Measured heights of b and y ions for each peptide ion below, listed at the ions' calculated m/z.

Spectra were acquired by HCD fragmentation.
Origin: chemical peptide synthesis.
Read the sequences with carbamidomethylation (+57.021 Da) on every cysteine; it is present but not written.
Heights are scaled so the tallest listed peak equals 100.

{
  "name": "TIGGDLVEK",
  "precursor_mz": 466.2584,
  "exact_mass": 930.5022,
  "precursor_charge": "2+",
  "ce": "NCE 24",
  "peak_list": [[147.113, 1, "y1+"], [215.139, 20, "b2+"], [272.160, 1, "b3+"], [276.155, 3, "y2+"], [359.193, 1, "y7++"], [375.224, 2, "y3+"], [415.735, 3, "y8++"], [444.209, 1, "b5+"], [488.308, 2, "y4+"], [557.293, 1, "b6+"], [603.335, 1, "y5+"], [656.361, 1, "b7+"], [660.356, 3, "y6+"], [717.378, 100, "y7+"], [830.462, 2, "y8+"]]
}

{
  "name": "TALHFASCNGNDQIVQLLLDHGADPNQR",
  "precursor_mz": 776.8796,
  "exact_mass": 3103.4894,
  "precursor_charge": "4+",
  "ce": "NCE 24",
  "peak_list": [[173.092, 2, "b2+"], [175.119, 1, "y1+"], [286.176, 1, "b3+"], [364.690, 1, "b7++"], [423.235, 3, "b4+"], [444.705, 1, "b8++"], [447.712, 4, "y8++"], [492.923, 1, "y13+++"], [501.727, 3, "b9++"], [505.226, 2, "y9++"], [514.273, 26, "y4+"], [525.946, 4, "y14+++"], [530.237, 7, "b10++"], [561.768, 7, "y10++"], [570.303, 3, "b5+"], [587.259, 6, "b11++"], [606.327, 1, "y16+++"], [618.310, 12, "y11++"], [629.300, 1, "y5+"], [641.341, 11, "b6+"], [644.669, 1, "y17+++"], [644.772, 16, "b12++"], [674.852, 14, "y12++"], [682.684, 1, "y18+++"], [701.691, 1, "y19+++"], [708.802, 13, "b13++"], [728.373, 7, "b7+"], [738.881, 28, "y13++"], [739.705, 2, "y20+++"], [765.344, 10, "b14++"], [788.416, 100, "y14++"], [793.049, 2, "y21+++"], [814.878, 1, "b15++"], [822.059, 1, "y22+++"], [844.958, 37, "y15++"], [878.907, 1, "b16++"], [888.403, 4, "b8+"], [894.418, 3, "y8+"], [908.987, 16, "y16++"], [934.780, 1, "b26+++"], [935.449, 2, "b17++"], [940.447, 1, "y25+++"], [966.500, 19, "y17++"], [978.142, 1, "y26+++"], [1002.446, 4, "b9+"], [1009.445, 2, "y9+"], [1023.522, 5, "y18++"], [1052.032, 6, "y19++"], [1059.468, 3, "b10+"], [1109.054, 3, "y20++"], [1122.529, 2, "y10+"], [1173.511, 3, "b11+"], [1235.613, 1, "y11+"], [1288.537, 2, "b12+"], [1348.697, 1, "y12+"], [1416.596, 2, "b13+"], [1529.680, 1, "b14+"]]
}

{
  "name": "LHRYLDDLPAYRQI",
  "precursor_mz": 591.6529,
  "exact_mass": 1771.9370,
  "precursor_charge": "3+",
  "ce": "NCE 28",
  "peak_list": [[132.102, 1, "y1+"], [251.150, 4, "b2+"], [260.160, 1, "y2+"], [285.661, 1, "b4++"], [290.166, 1, "y4++"], [342.203, 3, "b5++"], [374.211, 100, "y6++"], [399.716, 7, "b6++"], [407.251, 1, "b3+"], [416.262, 2, "y3+"], [430.753, 2, "y7++"], [457.230, 85, "b7++"], [488.267, 2, "y8++"], [513.772, 48, "b8++"], [562.298, 6, "b9++"], [570.315, 1, "b4+"], [579.325, 15, "y4+"], [597.817, 2, "b10++"], [650.362, 21, "y5+"], [683.399, 1, "b5+"], [747.415, 91, "y6+"], [757.399, 2, "b12++"], [761.904, 5, "y12++"], [798.426, 3, "b6+"], [821.428, 1, "b13++"], [830.434, 3, "y13++"], [860.499, 3, "y7+"], [913.453, 36, "b7+"], [975.526, 2, "y8+"], [1026.537, 30, "b8+"], [1090.553, 1, "y9+"]]
}

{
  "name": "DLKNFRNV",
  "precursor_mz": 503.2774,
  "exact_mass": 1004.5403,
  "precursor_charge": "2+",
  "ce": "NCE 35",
  "peak_list": [[118.086, 10, "y1+"], [229.118, 4, "b2+"], [232.129, 2, "y2+"], [357.213, 1, "b3+"], [387.716, 4, "b6++"], [388.230, 7, "y3+"], [389.222, 36, "y6++"], [444.738, 3, "b7++"], [445.764, 13, "y7++"], [471.256, 5, "b4+"], [535.299, 23, "y4+"], [618.325, 1, "b5+"], [649.342, 100, "y5+"], [774.426, 1, "b6+"], [777.437, 40, "y6+"], [888.469, 1, "b7+"]]
}

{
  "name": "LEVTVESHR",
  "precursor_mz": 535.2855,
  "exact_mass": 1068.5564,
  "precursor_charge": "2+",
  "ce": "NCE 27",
  "peak_list": [[175.119, 6, "y1+"], [243.134, 100, "b2+"], [264.630, 1, "y4++"], [312.178, 3, "y2+"], [314.164, 3, "y5++"], [342.202, 15, "b3+"], [364.688, 9, "y6++"], [399.210, 14, "y3+"], [414.222, 54, "y7++"], [443.250, 8, "b4+"], [478.743, 18, "y8++"], [528.253, 40, "y4+"], [542.318, 2, "b5+"], [627.321, 33, "y5+"], [671.361, 1, "b6+"], [728.369, 76, "y6+"], [758.393, 1, "b7+"], [827.437, 69, "y7+"], [895.452, 1, "b8+"], [956.480, 8, "y8+"]]
}

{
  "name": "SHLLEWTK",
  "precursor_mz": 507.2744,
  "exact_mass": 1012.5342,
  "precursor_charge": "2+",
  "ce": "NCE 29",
  "peak_list": [[147.113, 15, "y1+"], [225.098, 100, "b2+"], [248.160, 15, "y2+"], [338.182, 34, "b3+"], [434.240, 17, "y3+"], [451.266, 7, "b4+"], [463.758, 28, "y7++"], [563.282, 12, "y4+"], [580.309, 13, "b5+"], [676.366, 36, "y5+"], [766.388, 5, "b6+"], [789.451, 73, "y6+"], [867.436, 4, "b7+"], [926.509, 1, "y7+"]]
}